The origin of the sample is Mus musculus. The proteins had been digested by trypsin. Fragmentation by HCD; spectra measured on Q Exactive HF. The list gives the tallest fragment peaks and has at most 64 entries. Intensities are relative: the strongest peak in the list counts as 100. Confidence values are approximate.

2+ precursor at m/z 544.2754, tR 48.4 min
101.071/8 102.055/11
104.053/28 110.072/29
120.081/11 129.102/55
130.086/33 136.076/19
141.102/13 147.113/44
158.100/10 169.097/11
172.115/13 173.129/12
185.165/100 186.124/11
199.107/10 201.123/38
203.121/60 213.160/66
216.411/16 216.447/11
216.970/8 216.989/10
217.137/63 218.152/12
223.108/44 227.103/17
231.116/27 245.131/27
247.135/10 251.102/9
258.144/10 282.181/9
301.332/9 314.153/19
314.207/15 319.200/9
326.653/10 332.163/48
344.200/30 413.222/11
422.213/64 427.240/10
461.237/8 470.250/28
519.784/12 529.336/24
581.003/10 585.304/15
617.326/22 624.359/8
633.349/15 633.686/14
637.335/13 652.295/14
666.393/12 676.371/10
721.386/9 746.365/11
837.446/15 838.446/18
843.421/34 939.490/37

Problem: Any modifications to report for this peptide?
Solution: No.

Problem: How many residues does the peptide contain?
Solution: 9 residues long.

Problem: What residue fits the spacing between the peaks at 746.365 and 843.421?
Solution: A gap of 97.056 fits proline (P), residue mass 97.053.

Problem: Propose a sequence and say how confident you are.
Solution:
- MLPEIDQNK (0.98)

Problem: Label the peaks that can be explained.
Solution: Q immonium at 101.071 | E immonium at 102.055 | M immonium at 104.053 | y1-H2O at 129.102 | y1-NH3 at 130.086 | y1 at 147.113 | a2 at 217.137 | b2 at 245.131 | y7(2+) at 422.213 | y5 at 617.326 | y6 at 746.365 | y7 at 843.421

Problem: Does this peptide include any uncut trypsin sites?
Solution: No, none.

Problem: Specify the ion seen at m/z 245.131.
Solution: mz=245.131; ion=b2; description=the first 2 residues (ML), charge 1+

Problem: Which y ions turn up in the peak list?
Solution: y1, y5, y6 and y7.

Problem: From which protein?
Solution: Eukaryotic translation initiation factor 4 gamma 2 (Eif4g2, Q62448), residues 703 to 711.